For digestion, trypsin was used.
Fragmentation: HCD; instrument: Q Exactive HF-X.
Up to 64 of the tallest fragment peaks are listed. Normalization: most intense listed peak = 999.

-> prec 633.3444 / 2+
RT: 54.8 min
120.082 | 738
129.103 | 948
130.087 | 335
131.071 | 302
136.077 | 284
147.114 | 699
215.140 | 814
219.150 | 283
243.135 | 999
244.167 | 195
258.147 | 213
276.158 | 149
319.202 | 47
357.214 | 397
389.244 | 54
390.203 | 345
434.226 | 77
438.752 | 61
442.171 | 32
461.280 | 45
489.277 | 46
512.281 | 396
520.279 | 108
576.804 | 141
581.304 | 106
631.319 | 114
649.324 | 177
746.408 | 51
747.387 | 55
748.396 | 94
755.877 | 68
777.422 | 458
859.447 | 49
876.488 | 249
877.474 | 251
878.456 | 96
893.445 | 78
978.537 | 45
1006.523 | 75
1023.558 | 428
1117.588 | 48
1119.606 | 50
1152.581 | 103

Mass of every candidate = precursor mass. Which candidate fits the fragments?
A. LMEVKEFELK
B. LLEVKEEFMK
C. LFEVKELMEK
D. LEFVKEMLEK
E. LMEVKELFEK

The peptide is LEFVKEMLEK (D).

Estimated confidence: very high, 99%
Annotated peaks:
147.11	y1
276.16	y2
389.24	y3
520.28	y4
649.32	y5
777.42	y6
876.49	y7
438.75	y7 2+
1023.56	y8
512.28	y8 2+
576.80	y9 2+
243.14	b2
390.20	b3
489.28	b4
746.41	b6
129.10	y1-H2O
130.09	y1-NH3
258.15	y2-H2O
631.32	y5-H2O
1006.52	y8-NH3
859.45	b7-H2O
215.14	a2
461.28	a4
357.21	VKE internal
120.08	immonium F